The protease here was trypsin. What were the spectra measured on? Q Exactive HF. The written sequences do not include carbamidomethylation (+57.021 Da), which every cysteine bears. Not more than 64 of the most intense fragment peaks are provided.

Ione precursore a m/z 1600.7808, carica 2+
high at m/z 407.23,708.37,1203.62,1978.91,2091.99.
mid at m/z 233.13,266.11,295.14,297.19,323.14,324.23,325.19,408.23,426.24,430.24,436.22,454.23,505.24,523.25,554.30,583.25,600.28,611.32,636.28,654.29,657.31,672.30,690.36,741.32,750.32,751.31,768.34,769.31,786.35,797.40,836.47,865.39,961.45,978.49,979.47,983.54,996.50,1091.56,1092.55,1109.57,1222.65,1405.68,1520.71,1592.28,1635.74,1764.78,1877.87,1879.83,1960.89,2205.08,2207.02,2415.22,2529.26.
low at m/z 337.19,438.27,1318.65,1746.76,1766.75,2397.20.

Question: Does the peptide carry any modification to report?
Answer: No modifications to list.

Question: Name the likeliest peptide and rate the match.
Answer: EGPGLSMNPLLLTLEDDSDGYFKPGFPYK (confidence 99%)

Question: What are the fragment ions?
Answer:
* 407.23 = y3
* 554.30 = y4
* 611.32 = y5
* 708.37 = y6
* 836.47 = y7
* 983.54 = y8
* 1203.62 = y10
* 1318.65 = y11
* 1405.68 = y12
* 1520.71 = y13
* 1635.74 = y14
* 1764.78 = y15
* 1877.87 = y16
* 1978.91 = y17
* 2091.99 = y18
* 2205.08 = y19
* 2415.22 = y21
* 2529.26 = y22
* 454.23 = b5
* 672.30 = b7
* 786.35 = b8
* 1109.57 = b11
* 1222.65 = b12
* 1746.76 = y15-18
* 1960.89 = y17-18
* 2397.20 = y21-18
* 266.11 = b3-18
* 323.14 = b4-18
* 436.22 = b5-18
* 523.25 = b6-18
* 654.29 = b7-18
* 768.34 = b8-18
* 769.31 = b8-17
* 865.39 = b9-18
* 979.47 = b10-17
* 1091.56 = b11-18
* 1092.55 = b11-17
* 426.24 = a5
* 1592.28 = precursor-17^2
* 324.23 = internal PLL
* 325.19 = internal NPL
* 430.24 = internal FKPG
* 438.27 = internal NPLL
* 600.28 = internal PGLSMN